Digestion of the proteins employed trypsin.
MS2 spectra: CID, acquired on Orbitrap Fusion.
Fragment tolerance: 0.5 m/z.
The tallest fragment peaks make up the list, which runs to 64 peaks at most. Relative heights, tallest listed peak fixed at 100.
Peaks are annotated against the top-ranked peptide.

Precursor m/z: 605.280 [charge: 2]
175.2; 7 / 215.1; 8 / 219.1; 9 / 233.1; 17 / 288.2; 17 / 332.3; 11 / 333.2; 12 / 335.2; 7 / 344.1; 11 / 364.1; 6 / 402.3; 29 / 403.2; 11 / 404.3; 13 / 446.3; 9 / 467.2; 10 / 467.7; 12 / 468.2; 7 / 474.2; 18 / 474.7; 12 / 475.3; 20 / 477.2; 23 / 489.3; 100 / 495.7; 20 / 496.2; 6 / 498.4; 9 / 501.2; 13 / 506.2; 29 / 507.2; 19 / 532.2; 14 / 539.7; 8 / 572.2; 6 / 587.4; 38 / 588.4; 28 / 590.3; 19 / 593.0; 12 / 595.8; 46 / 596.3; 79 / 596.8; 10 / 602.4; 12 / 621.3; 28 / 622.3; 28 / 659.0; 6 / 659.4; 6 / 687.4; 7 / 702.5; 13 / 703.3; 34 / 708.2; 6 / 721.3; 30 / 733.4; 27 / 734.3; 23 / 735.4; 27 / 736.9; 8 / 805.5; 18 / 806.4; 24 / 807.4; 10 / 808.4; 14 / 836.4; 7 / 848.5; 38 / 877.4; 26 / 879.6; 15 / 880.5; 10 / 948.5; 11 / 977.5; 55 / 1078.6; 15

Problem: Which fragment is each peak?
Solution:
- y1, 175.2
- b2-H2O, 215.1
- b2, 233.1
- y2, 288.2
- b3-H2O, 344.1
- y3, 402.3
- y3 iso1, 403.2
- b4, 477.2
- y4, 489.3
- y9^2, 539.7
- b5-H2O, 590.3
- parent-H2O^2, 596.3
- y5, 602.4
- b6-H2O, 703.3
- b6, 721.3
- y6, 733.4
- b7, 808.4
- y7, 848.5
- y8, 977.5
- y9, 1078.6

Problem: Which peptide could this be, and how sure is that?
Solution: MTEDMLSNLR [0.99]

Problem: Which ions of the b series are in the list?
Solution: b2, b4, b6 and b7.

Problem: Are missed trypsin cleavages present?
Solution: Zero missed sites.

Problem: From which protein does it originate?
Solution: L-threonine 3-dehydrogenase, mitochondrial (AB1Y20_014055, A0AB34IFW9), residues 314 to 323.

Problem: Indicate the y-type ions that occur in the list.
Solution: y1, y2, y3, y4, y5, y6, y7, y8 and y9.